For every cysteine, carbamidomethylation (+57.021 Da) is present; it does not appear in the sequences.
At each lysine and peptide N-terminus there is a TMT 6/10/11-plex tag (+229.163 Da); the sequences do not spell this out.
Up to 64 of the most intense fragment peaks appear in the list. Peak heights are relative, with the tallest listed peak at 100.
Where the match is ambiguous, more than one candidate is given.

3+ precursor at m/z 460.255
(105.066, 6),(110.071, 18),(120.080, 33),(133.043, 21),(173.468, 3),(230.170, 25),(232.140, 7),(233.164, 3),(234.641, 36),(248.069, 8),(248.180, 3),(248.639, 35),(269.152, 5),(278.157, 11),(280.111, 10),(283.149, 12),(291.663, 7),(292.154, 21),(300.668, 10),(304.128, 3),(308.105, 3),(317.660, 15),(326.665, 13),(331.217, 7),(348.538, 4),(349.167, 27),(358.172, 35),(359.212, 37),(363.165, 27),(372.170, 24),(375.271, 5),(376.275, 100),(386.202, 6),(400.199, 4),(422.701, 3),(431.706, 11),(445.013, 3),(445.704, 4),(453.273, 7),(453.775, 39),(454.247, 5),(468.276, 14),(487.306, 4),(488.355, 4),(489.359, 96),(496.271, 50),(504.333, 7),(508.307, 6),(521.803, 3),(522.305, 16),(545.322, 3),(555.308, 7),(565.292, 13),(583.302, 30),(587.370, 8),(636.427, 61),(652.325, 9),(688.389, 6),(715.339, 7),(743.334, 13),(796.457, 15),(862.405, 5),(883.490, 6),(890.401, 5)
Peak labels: 376.275 is y1 | 489.359 is y2 | 636.427 is y3 | 796.457 is y4 | 883.490 is y5 | 359.212 is b1 | 496.271 is b2 | 248.639 is b2^2+ | 583.302 is b3 | 292.154 is b3^2+ | 743.334 is b4 | 372.170 is b4^2+ | 890.401 is b5 | 445.704 is b5^2+ | 565.292 is b3-H2O | 283.149 is b3-H2O^2+ | 363.165 is b4-H2O^2+ | 331.217 is a1 | 468.276 is a2 | 555.308 is a3 | 715.339 is a4 | 862.405 is a5 | 248.069 is int SC | 280.111 is int CF-CO | 308.105 is int CF | 110.071 is imm(H) | 120.080 is imm(F) | 133.043 is imm(C(cam)) | 230.170 is cleaved tag
Ranked matches: {"EHSCFLK": "high"}
Modifications: only the fixed ones | Calculated monoisotopic mass: 1377.7481 Da | Cleavages seen: 6 of 6 | Taxon: Chaetomium thermophilum | Observed mass: 1377.743 Da | Residues whose order the peaks leave open: none

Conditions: This sample is of Thermochaetoides thermophila origin. The digest was prepared with trypsin. The peptide ions were fragmented by HCD; the mass spectrometer was Q Exactive Plus.